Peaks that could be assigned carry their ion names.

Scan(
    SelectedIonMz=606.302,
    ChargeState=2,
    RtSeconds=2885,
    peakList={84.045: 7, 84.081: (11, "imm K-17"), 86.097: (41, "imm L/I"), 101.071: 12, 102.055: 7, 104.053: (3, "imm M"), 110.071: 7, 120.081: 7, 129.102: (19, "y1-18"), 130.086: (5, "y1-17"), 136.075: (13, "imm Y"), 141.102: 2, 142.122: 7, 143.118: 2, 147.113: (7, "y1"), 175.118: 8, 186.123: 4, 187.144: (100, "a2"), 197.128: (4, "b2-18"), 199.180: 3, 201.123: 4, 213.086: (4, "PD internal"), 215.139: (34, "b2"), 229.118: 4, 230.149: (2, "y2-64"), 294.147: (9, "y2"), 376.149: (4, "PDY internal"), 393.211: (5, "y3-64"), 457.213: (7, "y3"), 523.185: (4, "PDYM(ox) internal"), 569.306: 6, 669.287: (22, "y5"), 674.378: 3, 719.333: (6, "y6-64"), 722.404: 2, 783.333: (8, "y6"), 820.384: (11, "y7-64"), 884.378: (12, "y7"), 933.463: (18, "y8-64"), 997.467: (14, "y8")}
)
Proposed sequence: TIITNPDYM(ox)K (prob. 0.99)
Formula: C53H86N12O18S | Calculated mass: 1210.5904 Da | Bonds covered: 7 of 9 | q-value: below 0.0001 | From protein: Phosphatidylinositol transfer protein N-terminal domain-containing protein (MEDL_17288, A0A8S3R4W8) | Residues: 114-123 | Species: Mytilus edulis

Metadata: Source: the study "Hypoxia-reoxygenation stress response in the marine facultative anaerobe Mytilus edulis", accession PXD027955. The sample was prepared from Mytilus edulis. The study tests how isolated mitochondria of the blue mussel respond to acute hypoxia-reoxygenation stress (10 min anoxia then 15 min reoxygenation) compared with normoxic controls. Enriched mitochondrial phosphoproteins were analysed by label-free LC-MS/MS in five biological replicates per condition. Sample conditions: material: digestive gland mitochondria; extract: phosphoprotein enrichment; treatment: hypoxia-reoxygenation (10 min anoxia, 15 min reoxygenation). The digestion used trypsin. Spectra were acquired on Q Exactive.